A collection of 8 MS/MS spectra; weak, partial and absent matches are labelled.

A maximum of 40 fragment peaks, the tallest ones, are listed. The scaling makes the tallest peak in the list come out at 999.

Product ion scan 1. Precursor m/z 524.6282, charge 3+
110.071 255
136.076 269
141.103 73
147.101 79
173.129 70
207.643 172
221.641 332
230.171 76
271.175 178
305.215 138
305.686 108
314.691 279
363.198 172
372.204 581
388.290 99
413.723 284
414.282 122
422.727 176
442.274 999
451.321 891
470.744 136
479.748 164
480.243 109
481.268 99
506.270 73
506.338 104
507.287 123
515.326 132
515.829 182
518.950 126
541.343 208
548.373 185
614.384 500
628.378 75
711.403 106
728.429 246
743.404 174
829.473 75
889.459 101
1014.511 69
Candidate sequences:
* (+304.21)-HVSDTNYK(+304.21) | 99%
Calculated mass: 1570.8601 Da | Cleavages seen: 7 of 7 | From protein: Nebulin (NEB, P20929)
What each peak is:
H immonium 110.07
Y immonium 136.08
b1^2 221.64
b2^2 271.18
cleaved tag 305.22
b3-H2O^2 305.69
b3^2 314.69
b4-H2O^2 363.20
b4^2 372.20
b5-H2O^2 413.72
a1 414.28
b5^2 422.73
b1 442.27
y1 451.32
b6-H2O^2 470.74
b6^2 479.75
b6^2 M+1 480.24
precursor-NH3^3 518.95
b2 541.34
y2 614.38
b3 628.38
y3-NH3 711.40
y3 728.43
b4 743.40
y4 829.47
y6-NH3 1014.51

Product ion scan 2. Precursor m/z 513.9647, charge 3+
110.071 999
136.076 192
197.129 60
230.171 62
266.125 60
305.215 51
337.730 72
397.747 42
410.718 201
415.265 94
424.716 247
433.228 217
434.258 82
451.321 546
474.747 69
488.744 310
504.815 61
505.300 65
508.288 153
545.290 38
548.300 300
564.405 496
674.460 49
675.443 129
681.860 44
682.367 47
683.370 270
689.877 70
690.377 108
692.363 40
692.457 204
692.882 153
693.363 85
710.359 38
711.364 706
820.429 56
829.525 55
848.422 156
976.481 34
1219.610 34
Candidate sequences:
* (+304.21)-ENYHQIK(+304.21) | 99%
Calculated mass: 1538.8702 Da | Cleavages seen: 6 of 6 | From protein: Nebulin (NEB, P20929)
What each peak is:
H immonium 110.07
Y immonium 136.08
int HQ 266.13
cleaved tag 305.22
y4^2 415.27
b4^2 424.72
b1 434.26
y1 451.32
b5^2 488.74
precursor-NH3^3 508.29
b6^2 545.29
b2 548.30
y2 564.41
y3-H2O 674.46
y3-NH3 675.44
a3 683.37
y3 692.46
b3 711.36
a4 820.43
y4 829.53
b4 848.42
b5 976.48

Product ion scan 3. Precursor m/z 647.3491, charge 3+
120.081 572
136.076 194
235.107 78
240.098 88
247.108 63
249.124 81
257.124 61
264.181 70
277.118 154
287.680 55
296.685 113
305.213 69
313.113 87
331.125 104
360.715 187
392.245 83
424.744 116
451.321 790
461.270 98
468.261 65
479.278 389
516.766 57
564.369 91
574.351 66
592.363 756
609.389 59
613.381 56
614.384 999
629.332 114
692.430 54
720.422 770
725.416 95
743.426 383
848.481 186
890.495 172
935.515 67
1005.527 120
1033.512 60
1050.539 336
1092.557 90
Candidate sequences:
* (+304.21)-SSLQQSDFEYK(+304.21) | 99%
Calculated mass: 1939.0184 Da | Cleavages seen: 10 of 10 | From protein: Nebulin (NEB, P20929)
What each peak is:
F immonium 120.08
Y immonium 136.08
int FE-CO 249.12
int QQ 257.12
int FE 277.12
cleaved tag 305.21
int QSD-H2O 313.11
int QSD 331.13
b1 392.25
y1 451.32
b2-H2O 461.27
b2 479.28
a3 564.37
b3-H2O 574.35
b3 592.36
y2 614.38
a4 692.43
b4 720.42
y3-H2O 725.42
y3 743.43
b5 848.48
y4 890.50
b6 935.52
y5 1005.53
b7-NH3 1033.51
b7 1050.54
y6 1092.56

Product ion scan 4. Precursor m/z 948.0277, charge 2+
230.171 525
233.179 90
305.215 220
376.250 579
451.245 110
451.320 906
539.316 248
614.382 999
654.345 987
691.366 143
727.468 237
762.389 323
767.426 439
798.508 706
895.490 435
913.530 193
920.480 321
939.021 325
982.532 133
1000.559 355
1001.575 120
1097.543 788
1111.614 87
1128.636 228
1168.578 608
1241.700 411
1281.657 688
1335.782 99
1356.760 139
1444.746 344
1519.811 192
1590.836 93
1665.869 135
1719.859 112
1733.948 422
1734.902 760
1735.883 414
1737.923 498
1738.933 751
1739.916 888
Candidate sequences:
* (+304.21)-AYDLQSDAIYK(+304.21) | 50%
* (+304.21)-AYDLQSDALYK(+304.21) | 50%
What each peak is (top candidate):
cleaved tag 305.22
b1 376.25
y1 451.32
b2 539.32
y2 614.38
b3 654.35
y3 727.47
b4 767.43
y4 798.51
b5 895.49
y5 913.53
precursor-H2O^2 939.02
b6 982.53
y6 1000.56
y6 M+1 1001.58
b7 1097.54
y7-NH3 1111.61
y7 1128.64
b8 1168.58
y8 1241.70
b9 1281.66
y9 1356.76
b10 1444.75
y10 1519.81

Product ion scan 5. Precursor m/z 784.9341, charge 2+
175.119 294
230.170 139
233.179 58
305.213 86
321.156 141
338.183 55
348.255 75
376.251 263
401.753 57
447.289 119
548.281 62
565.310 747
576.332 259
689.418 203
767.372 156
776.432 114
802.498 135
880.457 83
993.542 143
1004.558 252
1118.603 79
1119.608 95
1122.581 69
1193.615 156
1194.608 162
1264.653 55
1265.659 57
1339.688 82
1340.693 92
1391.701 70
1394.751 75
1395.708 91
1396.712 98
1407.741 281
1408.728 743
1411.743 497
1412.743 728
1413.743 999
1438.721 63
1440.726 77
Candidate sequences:
* (+304.21)-AAEILSDNIYR | 99%
Calculated mass: 1567.8531 Da | Cleavages seen: 9 of 10 | From protein: Nebulin (NEB, P20929)
What each peak is:
y1 175.12
cleaved tag 305.21
y2-NH3 321.16
y2 338.18
a1 348.26
b1 376.25
b2 447.29
y4-NH3 548.28
y4 565.31
b3 576.33
b4 689.42
y6 767.37
b5 802.50
y7 880.46
y8 993.54
b7 1004.56
b8 1118.60
b8 M+1 1119.61
y9 1122.58
y10 1193.62
y10 M+1 1194.61
b10 1394.75

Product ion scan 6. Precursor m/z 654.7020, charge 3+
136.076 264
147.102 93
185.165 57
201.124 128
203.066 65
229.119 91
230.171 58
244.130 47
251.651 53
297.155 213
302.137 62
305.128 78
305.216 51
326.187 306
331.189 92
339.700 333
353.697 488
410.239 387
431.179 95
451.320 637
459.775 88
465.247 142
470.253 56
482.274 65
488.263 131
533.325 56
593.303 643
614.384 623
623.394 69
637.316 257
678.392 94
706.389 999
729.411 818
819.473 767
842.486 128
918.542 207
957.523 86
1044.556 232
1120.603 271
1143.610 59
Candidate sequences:
* (+304.21)-C(+57.02)QILVSDIDYK(+304.21) | 99%
Calculated mass: 1961.0789 Da | Cleavages seen: 10 of 10 | From protein: Nebulin (NEB, P20929)
What each peak is:
Y immonium 136.08
int DI-CO 201.12
int SD 203.07
int DI 229.12
int VSD 302.14
cleaved tag 305.22
int SDID 431.18
y1 451.32
b1 465.25
b2 593.30
y2 614.38
a3 678.39
b3 706.39
y3 729.41
b4 819.47
b5 918.54
y5 957.52
y6 1044.56
b7 1120.60

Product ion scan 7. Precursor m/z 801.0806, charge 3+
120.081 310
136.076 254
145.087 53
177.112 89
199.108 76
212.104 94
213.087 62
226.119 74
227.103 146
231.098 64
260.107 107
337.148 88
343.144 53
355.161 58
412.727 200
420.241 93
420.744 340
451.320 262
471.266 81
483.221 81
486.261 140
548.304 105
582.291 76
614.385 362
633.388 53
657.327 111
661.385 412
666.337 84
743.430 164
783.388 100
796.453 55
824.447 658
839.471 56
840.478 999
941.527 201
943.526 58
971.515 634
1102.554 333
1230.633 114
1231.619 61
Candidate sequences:
* (+304.21)-DQIYFMQTETPEYK(+304.21) | 99%
Calculated mass: 2400.2168 Da | Cleavages seen: 11 of 13 | From protein: Nebulin (NEB, P20929)
What each peak is:
F immonium 120.08
Y immonium 136.08
int TP 199.11
int TE-H2O 213.09
int PE 227.10
int TE 231.10
int MQ 260.11
b1 420.24
y4^2 420.74
y1 451.32
y5^2 471.27
b2 548.30
y2 614.39
a3 633.39
b3 661.39
y3 743.43
a4 796.45
b4 824.45
y4 840.48
y5 941.53
a5 943.53
b5 971.52
b6 1102.55

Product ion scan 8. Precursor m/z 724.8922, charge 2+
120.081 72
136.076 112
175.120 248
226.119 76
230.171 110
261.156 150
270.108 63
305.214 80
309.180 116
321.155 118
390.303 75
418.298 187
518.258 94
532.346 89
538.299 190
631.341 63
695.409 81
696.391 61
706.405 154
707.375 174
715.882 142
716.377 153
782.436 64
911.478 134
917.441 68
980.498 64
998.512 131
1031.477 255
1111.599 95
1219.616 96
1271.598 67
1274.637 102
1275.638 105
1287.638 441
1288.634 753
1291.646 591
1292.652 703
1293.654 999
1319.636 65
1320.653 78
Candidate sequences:
* (+304.21)-INYSESLYR | 99%
Calculated mass: 1447.7632 Da | Cleavages seen: 8 of 8 | From protein: Nebulin (NEB, P20929)
What each peak is:
Y immonium 136.08
y1 175.12
cleaved tag 305.21
y2-NH3 321.16
a1 390.30
b1 418.30
b2 532.35
y4 538.30
b3 695.41
precursor-H2O^2 715.88
precursor-NH3^2 716.38
b4 782.44
b5 911.48
y7 917.44
b6-H2O 980.50
b6 998.51
y8 1031.48
b7 1111.60

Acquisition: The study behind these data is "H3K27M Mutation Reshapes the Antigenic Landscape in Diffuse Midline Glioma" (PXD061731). The material is from Homo sapiens. The study asks how the H3K27M histone mutation shapes HLA class I peptide presentation in paediatric diffuse midline glioma. Patient-derived H3K27M-mutant cell lines and isogenic lines with the mutant allele knocked out were profiled by immunopeptidomics, basal and after IFN-gamma stimulation. This subset holds the untreated BT245 parental and knockout samples, each as two acetonitrile fraction pools. Experimental condition: strain: BT245; material: cells; genotype: H3K27M mutant (parental); health: diffuse midline glioma, H3K27-altered; treatment: untreated; medium: tumour stem medium; extract: HLA class I immunoprecipitation (W6/32). Protein digestion was performed with trypsin. Peptides were fragmented with HCD and the spectra were recorded on Orbitrap Exploris 480.